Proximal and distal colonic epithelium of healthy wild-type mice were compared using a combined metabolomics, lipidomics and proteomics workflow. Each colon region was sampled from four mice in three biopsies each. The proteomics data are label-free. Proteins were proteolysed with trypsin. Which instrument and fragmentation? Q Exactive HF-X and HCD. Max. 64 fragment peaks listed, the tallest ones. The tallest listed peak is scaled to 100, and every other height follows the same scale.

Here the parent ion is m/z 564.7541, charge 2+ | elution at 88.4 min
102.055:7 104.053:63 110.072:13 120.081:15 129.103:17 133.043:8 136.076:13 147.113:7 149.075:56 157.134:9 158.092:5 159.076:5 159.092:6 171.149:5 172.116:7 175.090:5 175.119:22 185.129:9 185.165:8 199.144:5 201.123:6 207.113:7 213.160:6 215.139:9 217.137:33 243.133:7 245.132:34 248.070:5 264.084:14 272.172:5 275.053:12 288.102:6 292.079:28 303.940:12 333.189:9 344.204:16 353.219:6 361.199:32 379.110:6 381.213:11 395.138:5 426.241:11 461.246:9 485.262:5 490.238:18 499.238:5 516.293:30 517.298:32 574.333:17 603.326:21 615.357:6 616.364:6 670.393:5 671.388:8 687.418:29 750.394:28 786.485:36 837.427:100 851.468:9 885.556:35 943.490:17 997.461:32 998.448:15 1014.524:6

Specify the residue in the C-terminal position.
Arginine, written R.

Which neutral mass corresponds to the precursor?
Subtract 1.00728 from the m/z and multiply the result by 2: 1127.494 Da.

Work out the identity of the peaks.
175.12 y1
361.20 y2
490.24 y3
603.33 y4
750.39 y5
837.43 y6
997.46 y7
499.24 y7++
292.08 b2
379.11 b3
158.09 y1-NH3
264.08 a2
395.14 internal-C[+57.0215]SF
102.06 immonium E
104.05 immonium M
120.08 immonium F
133.04 immonium C(cam)
159.09 immonium W

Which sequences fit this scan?
MC[+57.0215]SFLEWR
Certainty: 99%
Competing matches: none in contention
Another precursor seems to contribute: MLVVLLQGTR (2+, m/z 565.34): b2 245.13, y3 333.19, y4 461.25, y5 574.33, y6 687.42, y7 786.49, y8 885.56